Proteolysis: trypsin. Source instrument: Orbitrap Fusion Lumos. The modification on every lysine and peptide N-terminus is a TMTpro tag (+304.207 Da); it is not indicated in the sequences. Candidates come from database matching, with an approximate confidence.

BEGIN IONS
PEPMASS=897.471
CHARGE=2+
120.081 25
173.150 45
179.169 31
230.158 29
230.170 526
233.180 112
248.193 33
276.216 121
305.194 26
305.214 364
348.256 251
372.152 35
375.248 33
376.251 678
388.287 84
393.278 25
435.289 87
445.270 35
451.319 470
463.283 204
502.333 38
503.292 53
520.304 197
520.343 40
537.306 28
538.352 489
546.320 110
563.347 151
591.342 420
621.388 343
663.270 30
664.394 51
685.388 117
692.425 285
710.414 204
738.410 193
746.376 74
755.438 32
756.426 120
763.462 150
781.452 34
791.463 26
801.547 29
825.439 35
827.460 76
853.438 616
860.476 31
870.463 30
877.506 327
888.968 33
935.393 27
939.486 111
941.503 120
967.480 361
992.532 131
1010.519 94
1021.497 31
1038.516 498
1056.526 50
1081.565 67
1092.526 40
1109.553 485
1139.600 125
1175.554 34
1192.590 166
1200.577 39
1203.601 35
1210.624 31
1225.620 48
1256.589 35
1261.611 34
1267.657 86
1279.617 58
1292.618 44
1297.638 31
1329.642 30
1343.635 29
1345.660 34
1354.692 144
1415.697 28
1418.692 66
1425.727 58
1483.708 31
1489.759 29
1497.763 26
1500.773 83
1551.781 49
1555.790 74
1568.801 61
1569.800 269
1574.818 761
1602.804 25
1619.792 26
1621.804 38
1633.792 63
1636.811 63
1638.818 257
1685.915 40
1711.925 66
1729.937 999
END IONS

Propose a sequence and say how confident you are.
ASGAFDNAAM(+15.99)SK, 0.99

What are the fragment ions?
  120.081 imm(F)
  305.214 whole tag
  348.256 a1
  372.152 internal DNAA
  376.251 b1
  435.289 a2
  445.270 b2-H2O
  451.319 y1
  463.283 b2
  520.304 b3
  520.343 y2-H2O
  538.352 y2
  563.347 a4
  591.342 b4
  621.388 y3-CH4SO
  685.388 y3
  692.425 y4-CH4SO
  710.414 a5
  738.410 b5
  756.426 y4
  763.462 y5-CH4SO
  825.439 a6
  827.460 y5
  853.438 b6
  877.506 y6-CH4SO
  939.486 a7
  941.503 y6
  967.480 b7
  992.532 y7-CH4SO
  1010.519 a8
  1021.497 b8-NH3
  1038.516 b8
  1056.526 y7
  1081.565 a9
  1092.526 b9-NH3
  1109.553 b9
  1139.600 y8-CH4SO
  1192.590 b10-CH4SO
  1203.601 y8
  1256.589 b10
  1267.657 y10-CH4SO
  1279.617 b11-CH4SO
  1354.692 y11-CH4SO
  1418.692 y11

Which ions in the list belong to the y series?
y1, y2, y3, y4, y5, y6, y7, y8 and y11.